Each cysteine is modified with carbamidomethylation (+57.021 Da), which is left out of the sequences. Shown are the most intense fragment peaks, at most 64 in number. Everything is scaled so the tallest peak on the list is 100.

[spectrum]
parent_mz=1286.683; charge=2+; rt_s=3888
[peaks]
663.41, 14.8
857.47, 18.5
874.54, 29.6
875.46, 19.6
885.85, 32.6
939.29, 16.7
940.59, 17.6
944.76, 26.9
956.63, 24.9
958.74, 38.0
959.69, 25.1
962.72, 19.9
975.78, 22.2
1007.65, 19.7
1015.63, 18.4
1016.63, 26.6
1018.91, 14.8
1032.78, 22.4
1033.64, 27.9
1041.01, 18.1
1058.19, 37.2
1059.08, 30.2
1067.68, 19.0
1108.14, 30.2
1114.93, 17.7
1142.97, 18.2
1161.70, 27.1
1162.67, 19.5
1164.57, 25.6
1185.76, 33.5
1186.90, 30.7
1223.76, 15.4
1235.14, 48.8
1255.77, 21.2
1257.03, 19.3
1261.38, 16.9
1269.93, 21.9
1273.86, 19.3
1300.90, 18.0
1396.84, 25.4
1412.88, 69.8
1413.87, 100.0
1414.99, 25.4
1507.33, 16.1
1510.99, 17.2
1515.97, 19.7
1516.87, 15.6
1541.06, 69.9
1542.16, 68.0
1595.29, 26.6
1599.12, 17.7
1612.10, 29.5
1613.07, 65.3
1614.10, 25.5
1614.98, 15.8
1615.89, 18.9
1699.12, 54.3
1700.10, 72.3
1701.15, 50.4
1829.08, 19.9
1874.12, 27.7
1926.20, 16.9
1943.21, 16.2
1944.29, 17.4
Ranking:
1. ALFDIANESAQLNQVEEELIVVK (fairly high, 90%)
Formula: C114H186N28O39 | Monoisotopic mass: 2571.3432 Da | Matched intensity: 33% | Cleavages seen: 8 of 22 | Peptide ends: one end was not made by the enzyme
Peak assignments: b8-NH3+ = 857.47; b8+ = 874.54; b8+ isotope = 875.46; y8+ = 958.74; y8+ isotope = 959.69; b10-NH3+ = 1015.63; b10+ = 1032.78; y10+ = 1185.76; y10+ isotope = 1186.90; b12-H2O+ = 1255.77; b12+ = 1273.86; y12+ = 1412.88; b14+ = 1515.97; b14+ isotope = 1516.87; y13+ = 1541.06; y13+ isotope = 1542.16; y14+ = 1612.10; y15+ = 1699.12

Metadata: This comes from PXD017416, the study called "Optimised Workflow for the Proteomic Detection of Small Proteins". The biological material was derived from Bacillus subtilis subsp. subtilis str. 168. Recorded for this sample: strain: 168 trp+; material: cells (intracellular proteins); extract: Lys-C digest; method: LTQ Orbitrap Elite, CID. How were the ions fragmented? By CID. Fragment m/z values are accurate only to about 0.5.